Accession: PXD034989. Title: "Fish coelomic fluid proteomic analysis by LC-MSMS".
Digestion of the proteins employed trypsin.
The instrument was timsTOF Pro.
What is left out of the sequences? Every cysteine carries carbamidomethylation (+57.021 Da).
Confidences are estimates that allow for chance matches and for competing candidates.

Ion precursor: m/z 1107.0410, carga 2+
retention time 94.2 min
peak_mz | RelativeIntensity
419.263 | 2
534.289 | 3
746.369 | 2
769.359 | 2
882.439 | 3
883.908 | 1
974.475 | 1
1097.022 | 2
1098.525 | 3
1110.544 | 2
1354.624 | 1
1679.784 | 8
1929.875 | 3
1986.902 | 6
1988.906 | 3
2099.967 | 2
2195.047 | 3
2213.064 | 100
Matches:
  ILGYSPDLDEEVINDAFFR (confidence 0.99)
Modifications: none
Theoretical neutral mass: 2212.0688 Da
Precursor mass error: -0.6 ppm
Intensity explained: 92%
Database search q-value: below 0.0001
Protein: 72 kDa type IV collagenase (mmp2, A0A8D0AE46)
Residues: 129-147
Stretches of unproven order: P6-D7, E11-V12, N14-R19
Explained peaks: b5 = 534.289, b7 = 746.369, y6 = 769.359, y7 = 882.439, y15++ = 883.908, b9 = 974.475, precursor-NH3++ = 1098.525, y9 = 1110.544, y11 = 1354.624, y14 = 1679.784, y16 = 1929.875, y17 = 1986.902, y18 = 2099.967, precursor = 2213.064